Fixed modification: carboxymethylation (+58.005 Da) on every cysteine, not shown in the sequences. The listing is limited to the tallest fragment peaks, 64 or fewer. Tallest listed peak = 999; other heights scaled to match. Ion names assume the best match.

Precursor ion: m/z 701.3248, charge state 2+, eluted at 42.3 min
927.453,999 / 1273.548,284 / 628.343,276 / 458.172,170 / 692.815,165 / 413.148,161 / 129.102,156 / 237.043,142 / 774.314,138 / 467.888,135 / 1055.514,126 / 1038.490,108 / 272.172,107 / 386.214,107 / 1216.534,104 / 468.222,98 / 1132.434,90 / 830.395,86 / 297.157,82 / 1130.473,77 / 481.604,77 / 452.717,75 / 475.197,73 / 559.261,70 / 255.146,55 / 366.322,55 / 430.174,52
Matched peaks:
272.172,y2
386.214,y3
628.343,y5
830.395,y7
927.453,y8
1055.514,y9
1216.534,y10
1273.548,y11
475.197,b4
774.314,b7
1130.473,b10
255.146,y2-NH3
1038.490,y9-NH3
458.172,b4-NH3
692.815,prec-NH3++
Best match: KGCQPSDIENPR [99%]
Modified residues: only the fixed ones; Formula: C56H92N18O22S; Calculated monoisotopic mass: 1400.6354 Da; Bonds covered: 8 of 11; Source protein: Integrin beta-1 (Itgb1, P09055); Position in protein: 73-84

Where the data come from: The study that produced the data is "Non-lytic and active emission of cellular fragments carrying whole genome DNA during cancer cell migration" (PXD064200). The sample was taken from Mus musculus. The sample was digested using trypsin. Acquisition instrument: Orbitrap Fusion.